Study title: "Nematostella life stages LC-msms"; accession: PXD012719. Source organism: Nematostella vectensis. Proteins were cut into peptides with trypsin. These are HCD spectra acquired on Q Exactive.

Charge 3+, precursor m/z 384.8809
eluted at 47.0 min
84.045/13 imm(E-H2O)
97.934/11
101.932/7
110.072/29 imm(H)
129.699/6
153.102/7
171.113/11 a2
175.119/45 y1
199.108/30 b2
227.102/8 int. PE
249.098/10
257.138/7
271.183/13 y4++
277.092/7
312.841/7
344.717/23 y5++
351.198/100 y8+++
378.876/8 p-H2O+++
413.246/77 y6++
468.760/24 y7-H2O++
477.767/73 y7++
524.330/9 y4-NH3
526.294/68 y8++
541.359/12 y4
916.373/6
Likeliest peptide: TPEHFPIRR
How sure: 99%
Formula: C52H81N17O13
Source protein: Vitellogenin (NEMVEDRAFT_v1g205229, A7S177)
Protein positions: 506-514
Precursor neutral mass: 1151.621 Da